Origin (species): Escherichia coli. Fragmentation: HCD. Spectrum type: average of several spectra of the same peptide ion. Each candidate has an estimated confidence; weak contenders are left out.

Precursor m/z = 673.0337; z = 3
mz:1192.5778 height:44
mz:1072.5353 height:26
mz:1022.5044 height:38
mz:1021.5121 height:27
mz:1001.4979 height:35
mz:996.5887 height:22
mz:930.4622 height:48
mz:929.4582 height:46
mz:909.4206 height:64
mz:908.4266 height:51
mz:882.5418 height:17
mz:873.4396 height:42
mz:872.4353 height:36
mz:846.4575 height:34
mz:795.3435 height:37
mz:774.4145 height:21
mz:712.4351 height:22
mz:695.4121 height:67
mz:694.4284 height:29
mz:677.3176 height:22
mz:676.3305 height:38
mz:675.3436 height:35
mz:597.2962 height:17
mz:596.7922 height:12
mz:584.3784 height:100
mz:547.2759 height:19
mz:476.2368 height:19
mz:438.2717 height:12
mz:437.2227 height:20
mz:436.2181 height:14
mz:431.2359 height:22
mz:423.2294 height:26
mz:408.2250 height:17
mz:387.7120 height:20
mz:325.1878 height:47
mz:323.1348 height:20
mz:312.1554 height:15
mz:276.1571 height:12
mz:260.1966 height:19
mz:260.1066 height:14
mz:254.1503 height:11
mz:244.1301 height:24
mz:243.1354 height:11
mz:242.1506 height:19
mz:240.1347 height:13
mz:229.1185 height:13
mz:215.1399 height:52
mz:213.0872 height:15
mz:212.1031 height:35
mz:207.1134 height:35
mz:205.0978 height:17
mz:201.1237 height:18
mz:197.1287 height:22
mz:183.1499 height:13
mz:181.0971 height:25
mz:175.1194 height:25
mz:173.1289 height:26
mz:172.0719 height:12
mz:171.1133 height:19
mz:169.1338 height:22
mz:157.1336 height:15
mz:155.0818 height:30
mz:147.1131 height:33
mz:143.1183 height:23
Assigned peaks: y1 = 147.1131; a2 = 181.0971; y2 = 260.1966; internal-PNL = 325.1878; internal-PNLL = 438.2717; y5 = 584.3784; b11^2 = 596.7922; b11^2+i = 597.2962; y6-NH3 = 695.4121; y6 = 712.4351; b7 = 795.3435; y8 = 882.5418; b8 = 908.4266; y9 = 996.5887; b9 = 1021.5121; b11 = 1192.5778
Peptide: Q[Gln->pyro-Glu]PFSNTHLINGIQPNLLK
ID confidence: very high, 99%
PTMs: cyclisation to pyroglutamate on Q1 | Theoretical neutral mass: 2016.0793 Da | Backbone bonds with an ion: 9 of 17 | Taxon: Escherichia coli | Order not fixed by the main ion series: Q1-H7, P14-L16